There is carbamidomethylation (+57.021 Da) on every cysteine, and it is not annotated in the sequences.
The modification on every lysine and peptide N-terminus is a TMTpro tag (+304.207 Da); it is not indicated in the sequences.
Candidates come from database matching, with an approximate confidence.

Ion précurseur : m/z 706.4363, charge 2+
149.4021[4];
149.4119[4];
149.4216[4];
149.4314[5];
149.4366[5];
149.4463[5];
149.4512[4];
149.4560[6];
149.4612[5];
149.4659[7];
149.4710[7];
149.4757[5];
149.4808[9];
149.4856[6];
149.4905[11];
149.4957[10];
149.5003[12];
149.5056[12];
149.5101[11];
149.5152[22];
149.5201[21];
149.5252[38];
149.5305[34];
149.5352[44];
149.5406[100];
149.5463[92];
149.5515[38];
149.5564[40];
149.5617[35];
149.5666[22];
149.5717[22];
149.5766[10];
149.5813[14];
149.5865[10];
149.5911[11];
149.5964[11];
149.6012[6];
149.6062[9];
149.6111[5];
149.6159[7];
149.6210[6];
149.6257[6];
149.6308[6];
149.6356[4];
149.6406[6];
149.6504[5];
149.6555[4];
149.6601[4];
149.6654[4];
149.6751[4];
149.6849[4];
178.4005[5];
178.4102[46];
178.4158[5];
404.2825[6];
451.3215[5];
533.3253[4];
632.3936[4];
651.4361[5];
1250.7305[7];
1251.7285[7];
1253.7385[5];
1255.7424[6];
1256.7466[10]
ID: VEVESIK, about even, 55%; or VEVESLK, less likely, 35%
The sequence fits with Ile and with Leu.
Neutral mass: 1410.858 Da
Peak assignments for the leading candidate:
404.2825: b(1)
651.4361: y(3)
451.3215: y(1)
533.3253: b(2)
632.3936: b(3)

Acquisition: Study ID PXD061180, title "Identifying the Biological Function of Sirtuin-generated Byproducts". Origin (species): Homo sapiens. Proteins were proteolysed with trypsin. Tandem mass spectra were obtained on Orbitrap Fusion Lumos by means of HCD fragmentation.